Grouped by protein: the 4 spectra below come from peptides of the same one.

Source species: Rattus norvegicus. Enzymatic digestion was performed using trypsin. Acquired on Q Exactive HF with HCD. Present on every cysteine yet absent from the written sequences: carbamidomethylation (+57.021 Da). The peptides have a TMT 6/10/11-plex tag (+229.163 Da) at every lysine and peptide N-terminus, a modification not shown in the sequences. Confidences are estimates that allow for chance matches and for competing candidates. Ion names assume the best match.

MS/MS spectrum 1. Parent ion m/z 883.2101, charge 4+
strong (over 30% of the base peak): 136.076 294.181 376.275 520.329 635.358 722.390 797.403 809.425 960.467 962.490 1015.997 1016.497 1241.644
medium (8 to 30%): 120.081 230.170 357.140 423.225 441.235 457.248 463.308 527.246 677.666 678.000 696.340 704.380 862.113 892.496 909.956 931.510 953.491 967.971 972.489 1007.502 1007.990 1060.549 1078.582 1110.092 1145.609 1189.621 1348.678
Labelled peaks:
- 376.28: y1+
- 463.31: y2+
- 520.33: y3+
- 635.36: y4+
- 722.39: y5+
- 892.50: y7+
- 696.34: b4+
- 809.43: b5+
- 972.49: b6+
- 962.49: b12++
- 1060.55: b14++
- 1110.09: b15++
- 1145.61: b16++
- 704.38: y5-H2O+
- 953.49: b12-H2O++
- 120.08: F immonium
- 136.08: Y immonium
- 230.17: intact tag
Peptide call: YESSLYSQEYSKPVVASFNGLSDGSK (0.90)

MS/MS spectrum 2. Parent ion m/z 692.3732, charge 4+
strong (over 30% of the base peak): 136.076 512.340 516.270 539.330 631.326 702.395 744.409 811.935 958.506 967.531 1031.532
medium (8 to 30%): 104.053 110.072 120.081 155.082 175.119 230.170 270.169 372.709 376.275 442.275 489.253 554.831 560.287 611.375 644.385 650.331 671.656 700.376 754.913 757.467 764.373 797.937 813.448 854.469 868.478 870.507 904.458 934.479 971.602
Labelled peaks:
- 175.12: y1+
- 650.33: y5+
- 764.37: y6+
- 934.48: y8+
- 1031.53: y9+
- 516.27: y9++
- 644.39: b4+
- 757.47: b5+
- 971.60: b7+
- 554.83: b8++
- 611.38: b9++
- 754.91: b12++
- 811.94: b13++
- 868.48: b14++
- 700.38: y6-CH4SO+
- 967.53: y9-CH4SO+
- 104.05: M immonium
- 110.07: H immonium
- 230.17: intact tag
Peptide call: VDSILLTHIGDDNLPGINSM(ox)LQR (0.99)
Another precursor seems to contribute: SGDAAIVDMVPGKPMCVESFSDYPPLGR [z=5] - y4+ 442.28, b3+ 489.25, y5+ 539.33, b4+ 560.29, b5+ 631.33, y6+ 702.40, b6+ 744.41, y8+ 904.46, b8+ 958.51

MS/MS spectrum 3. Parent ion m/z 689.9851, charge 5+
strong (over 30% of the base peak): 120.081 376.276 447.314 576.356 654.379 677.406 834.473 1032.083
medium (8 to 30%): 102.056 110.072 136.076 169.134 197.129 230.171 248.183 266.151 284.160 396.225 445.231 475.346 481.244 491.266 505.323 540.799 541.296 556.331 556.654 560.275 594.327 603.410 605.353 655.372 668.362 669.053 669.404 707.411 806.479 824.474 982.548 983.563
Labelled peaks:
- 376.28: y1+
- 447.31: y2+
- 576.36: y3+
- 677.41: y4+
- 824.47: y5+
- 541.30: b3+
- 654.38: b4+
- 491.27: b7++
- 540.80: b8++
- 834.47: b11++
- 556.65: b11+++
- 982.55: b14++
- 655.37: b14+++
- 1032.08: b15++
- 169.13: internal-VP-CO
- 197.13: internal-VP
- 266.15: internal-PVS-H2O
- 284.16: internal-PVS
- 396.23: internal-PQAV
- 560.28: internal-PVSFE
- 102.06: E immonium
- 110.07: H immonium
- 120.08: F immonium
- 230.17: intact tag
Peptide call: SSHLPTEVTEKPQAVPVSFEFTEAK (0.99)

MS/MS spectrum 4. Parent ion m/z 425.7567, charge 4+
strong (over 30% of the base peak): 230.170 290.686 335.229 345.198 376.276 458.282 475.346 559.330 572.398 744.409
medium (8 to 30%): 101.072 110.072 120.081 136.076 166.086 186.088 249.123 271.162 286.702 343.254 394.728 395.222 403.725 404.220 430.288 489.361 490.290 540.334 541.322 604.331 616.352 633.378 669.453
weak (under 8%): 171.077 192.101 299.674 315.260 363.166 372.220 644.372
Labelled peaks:
- 376.28: y1+
- 475.35: y2+
- 572.40: y3+
- 286.70: y3++
- 669.45: y4+
- 335.23: y4++
- 345.20: b1+
- 458.28: b2+
- 559.33: b3+
- 616.35: b4+
- 744.41: b5+
- 541.32: b3-H2O+
- 430.29: a2+
- 186.09: internal-GQ
- 101.07: Q immonium
- 230.17: intact tag
Peptide call: DLTGQVSTPPVK (0.99)

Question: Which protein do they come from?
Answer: Microtubule-associated protein 1B (Map1b, P15205).